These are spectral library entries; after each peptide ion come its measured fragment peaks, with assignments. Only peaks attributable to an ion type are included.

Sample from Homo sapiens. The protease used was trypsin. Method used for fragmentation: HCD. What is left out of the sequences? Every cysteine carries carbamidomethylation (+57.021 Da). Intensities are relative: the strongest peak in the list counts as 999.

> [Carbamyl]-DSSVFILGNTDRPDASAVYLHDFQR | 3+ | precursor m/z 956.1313
1) 120.08 ... 41 (immonium F)
2) 131.05 ... 55 (a1)
3) 136.08 ... 29 (immonium Y)
4) 159.04 ... 118 (b1)
5) 175.12 ... 76 (y1)
6) 187.11 ... 25 (int SV)
7) 228.06 ... 87 (b2-H2O)
8) 233.16 ... 52 (int FI-CO)
9) 246.07 ... 81 (b2)
10) 247.14 ... 38 (int VF)
11) 256.13 ... 59 (int SSV-H2O)
12) 261.16 ... 63 (int FI)
13) 274.14 ... 25 (int SSV)
14) 303.18 ... 28 (y2)
15) 315.09 ... 831 (b3-H2O)
16) 333.10 ... 352 (b3)
17) 360.23 ... 32 (int VFI)
18) 404.18 ... 47 (a4)
19) 414.16 ... 999 (b4-H2O)
20) 421.21 ... 32 (int SSVF)
21) 432.17 ... 833 (b4)
22) 450.25 ... 292 (y3)
23) 561.23 ... 54 (b5-H2O)
24) 565.27 ... 94 (y4)
25) 579.24 ... 591 (b5)
26) 692.33 ... 163 (b6)
27) 702.33 ... 168 (y5)
28) 815.42 ... 119 (y6)
29) 837.93 ... 37 (y14++)
30) 978.48 ... 150 (y7)
31) 1031.49 ... 42 (y18++)
32) 1218.10 ... 42 (y21++)
33) 1306.66 ... 58 (y11)
34) 1307.66 ... 70 (y11 13C)
Confidence: 0.99

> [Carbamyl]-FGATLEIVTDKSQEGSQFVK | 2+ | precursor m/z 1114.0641
1) 120.08 ... 106 (immonium F)
2) 129.10 ... 172 (y1-H2O)
3) 130.09 ... 66 (y1-NH3)
4) 147.11 ... 159 (y1)
5) 163.09 ... 93 (a1)
6) 191.08 ... 85 (b1)
7) 212.10 ... 65 (int GAT-H2O)
8) 215.14 ... 150 (int TL)
9) 230.11 ... 92 (int GAT)
10) 243.13 ... 154 (int LE)
11) 246.18 ... 109 (y2)
12) 248.10 ... 474 (b2)
13) 276.13 ... 97 (int QF)
14) 291.15 ... 58 (a3)
15) 319.14 ... 425 (b3)
16) 344.18 ... 207 (int TLE)
17) 392.19 ... 61 (a4)
18) 393.25 ... 156 (y3)
19) 402.18 ... 645 (b4-H2O)
20) 420.19 ... 632 (b4)
21) 515.26 ... 627 (b5-H2O)
22) 533.27 ... 202 (b5)
23) 608.34 ... 84 (y5)
24) 644.30 ... 63 (b6-H2O)
25) 662.31 ... 380 (b6)
26) 665.36 ... 240 (y6)
27) 726.87 ... 105 (y13++)
28) 775.40 ... 77 (b7)
29) 783.41 ... 64 (y14++)
30) 794.40 ... 155 (y7)
31) 847.93 ... 95 (y15++)
32) 922.46 ... 82 (y8)
33) 955.00 ... 89 (y17++)
34) 991.48 ... 70 (b18++)
35) 1009.49 ... 290 (y9)
36) 1019.03 ... 131 (y19++)
37) 1137.59 ... 301 (y10)
38) 1252.62 ... 313 (y11)
39) 1335.65 ... 72 (y12-H2O)
40) 1353.66 ... 999 (y12)
41) 1452.73 ... 892 (y13)
42) 1565.82 ... 487 (y14)
43) 1676.84 ... 89 (y15-H2O)
44) 1694.86 ... 507 (y15)
45) 1807.95 ... 192 (y16)
46) 1908.99 ... 111 (y17)
Confidence: 0.99